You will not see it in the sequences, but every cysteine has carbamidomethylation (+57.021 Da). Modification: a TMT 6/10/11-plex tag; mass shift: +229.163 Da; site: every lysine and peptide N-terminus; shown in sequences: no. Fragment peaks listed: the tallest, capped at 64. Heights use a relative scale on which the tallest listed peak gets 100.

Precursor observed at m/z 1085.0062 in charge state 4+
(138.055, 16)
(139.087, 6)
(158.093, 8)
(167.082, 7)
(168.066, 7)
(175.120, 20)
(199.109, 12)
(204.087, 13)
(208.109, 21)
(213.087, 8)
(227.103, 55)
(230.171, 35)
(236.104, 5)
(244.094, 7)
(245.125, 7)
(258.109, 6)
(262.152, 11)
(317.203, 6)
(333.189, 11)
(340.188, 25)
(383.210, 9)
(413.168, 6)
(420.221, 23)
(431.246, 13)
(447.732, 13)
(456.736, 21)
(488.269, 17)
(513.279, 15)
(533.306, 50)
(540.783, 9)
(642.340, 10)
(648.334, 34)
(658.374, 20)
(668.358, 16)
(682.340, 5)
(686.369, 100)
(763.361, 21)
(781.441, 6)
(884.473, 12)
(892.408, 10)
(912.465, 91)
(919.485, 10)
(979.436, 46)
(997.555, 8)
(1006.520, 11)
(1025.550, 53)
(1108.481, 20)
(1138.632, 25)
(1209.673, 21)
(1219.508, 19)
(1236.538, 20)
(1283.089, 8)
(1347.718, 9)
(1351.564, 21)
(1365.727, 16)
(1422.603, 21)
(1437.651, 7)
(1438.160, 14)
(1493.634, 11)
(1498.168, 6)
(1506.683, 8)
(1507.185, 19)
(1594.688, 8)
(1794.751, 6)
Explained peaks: 175.120 is y1 | 262.152 is y2 | 333.189 is y3 | 420.221 is y4 | 533.306 is y5 | 648.334 is y6 | 763.361 is y7 | 892.408 is y8 | 979.436 is y9 | 1108.481 is y10 | 1236.538 is y11 | 1351.564 is y12 | 1422.603 is y13 | 1493.634 is y14 | 1594.688 is y15 | 1283.089 is y22²⁺ | 1437.651 is y25²⁺ | 317.203 is b1 | 431.246 is b2 | 488.269 is b3 | 686.369 is b5 | 912.465 is b7 | 1025.550 is b8 | 1138.632 is b9 | 1209.673 is b10 | 158.093 is y1-NH3 | 245.125 is y2-NH3 | 1219.508 is y11-NH3 | 668.358 is b5-H2O | 1365.727 is b12-H3PO4 | 658.374 is a5 | 884.473 is a7 | 997.555 is a8 | 199.109 is internal PT | 213.087 is internal PD | 227.103 is internal PE | 244.094 is internal DQ | 258.109 is internal QE | 340.188 is internal PEL | 413.168 is internal PDEA | 781.441 is internal PPDNK | 230.171 is intact tag | 1438.160 is y25²⁺ M+1
Shortlist:
1. SNGPTPELLASS[+79.9663]PPDNKSPDEATAADQESEDDLSASR, probability 80%
2. SNGPTPELLAS[+79.9663]SPPDNKSPDEATAADQESEDDLSASR, probability 15%
3. SNGPTPELLASSPPDNKS[+79.9663]PDEATAADQESEDDLSASR, probability 5%
Species: Mus musculus
Measured neutral mass: 4335.996 Da

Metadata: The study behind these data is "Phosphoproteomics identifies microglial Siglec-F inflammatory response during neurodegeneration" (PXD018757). The sample was sourced from Mus musculus. Sample conditions: method: TMT labelled, phosphopeptide enrichment, LC-MS/MS. Proteolysis: trypsin. The experiment used HCD for fragmentation.